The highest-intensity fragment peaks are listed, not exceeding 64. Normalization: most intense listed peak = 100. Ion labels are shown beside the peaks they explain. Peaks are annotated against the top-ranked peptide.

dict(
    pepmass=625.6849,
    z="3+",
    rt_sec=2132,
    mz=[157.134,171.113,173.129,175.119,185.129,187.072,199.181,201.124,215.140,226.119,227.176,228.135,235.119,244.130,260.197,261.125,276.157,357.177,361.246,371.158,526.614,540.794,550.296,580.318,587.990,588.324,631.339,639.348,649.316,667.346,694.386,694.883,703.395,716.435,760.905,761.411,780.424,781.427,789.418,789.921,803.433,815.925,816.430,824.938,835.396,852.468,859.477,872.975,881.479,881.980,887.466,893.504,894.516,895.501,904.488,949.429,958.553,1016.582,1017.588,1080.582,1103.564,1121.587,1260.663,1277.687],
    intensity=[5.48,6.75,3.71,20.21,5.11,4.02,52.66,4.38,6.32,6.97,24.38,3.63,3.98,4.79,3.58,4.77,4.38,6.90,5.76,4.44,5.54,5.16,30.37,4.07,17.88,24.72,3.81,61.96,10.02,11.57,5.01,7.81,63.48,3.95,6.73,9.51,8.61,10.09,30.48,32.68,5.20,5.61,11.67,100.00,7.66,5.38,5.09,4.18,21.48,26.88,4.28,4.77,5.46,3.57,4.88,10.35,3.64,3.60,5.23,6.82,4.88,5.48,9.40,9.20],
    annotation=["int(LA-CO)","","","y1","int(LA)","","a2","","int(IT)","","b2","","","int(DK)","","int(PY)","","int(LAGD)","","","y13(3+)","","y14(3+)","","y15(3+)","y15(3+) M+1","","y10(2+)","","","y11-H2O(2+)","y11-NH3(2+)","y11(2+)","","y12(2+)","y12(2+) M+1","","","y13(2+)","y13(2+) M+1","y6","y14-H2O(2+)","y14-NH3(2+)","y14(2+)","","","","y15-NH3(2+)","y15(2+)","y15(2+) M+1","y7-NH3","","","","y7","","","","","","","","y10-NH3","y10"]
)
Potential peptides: {"ILAGDKPYITTEELRR": "firm, 99%"}
Calculated mass: 1874.0262 Da
Explained intensity: 78%
Neutral mass: 1874.033 Da

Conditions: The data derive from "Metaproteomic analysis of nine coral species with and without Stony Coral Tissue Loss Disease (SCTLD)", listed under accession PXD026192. Experimental condition: organism: Pseudodiploria clivosa; material: coral nubbin (tissue with skeleton). The digestion used trypsin. The mass spectrometer was Orbitrap Fusion Lumos.